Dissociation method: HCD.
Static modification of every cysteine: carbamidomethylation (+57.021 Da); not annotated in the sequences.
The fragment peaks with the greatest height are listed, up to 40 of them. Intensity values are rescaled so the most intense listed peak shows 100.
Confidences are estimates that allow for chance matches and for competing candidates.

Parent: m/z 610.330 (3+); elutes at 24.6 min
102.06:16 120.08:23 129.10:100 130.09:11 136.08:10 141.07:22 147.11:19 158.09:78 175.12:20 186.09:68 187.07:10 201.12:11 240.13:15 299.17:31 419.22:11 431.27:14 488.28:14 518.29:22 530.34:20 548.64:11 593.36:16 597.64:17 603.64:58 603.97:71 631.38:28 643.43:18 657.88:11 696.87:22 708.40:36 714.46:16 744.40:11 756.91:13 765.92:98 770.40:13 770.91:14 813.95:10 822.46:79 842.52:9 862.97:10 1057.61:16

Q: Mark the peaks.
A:
- y1, 175.12
- y3, 431.27
- y4, 530.34
- y5, 643.43
- y6, 714.46
- y7, 842.52
- y9, 1057.61
- y10^2, 593.36
- y11^2, 657.88
- y12^2, 708.40
- y13^2, 765.92
- y14^2, 822.46
- y14^3, 548.64
- b2, 186.09
- b3, 299.17
- y13-H2O^2, 756.91
- a2, 158.09
- imm. E, 102.06

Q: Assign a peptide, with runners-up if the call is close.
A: NAIDTEKSQQALVQKR (confidence 90%)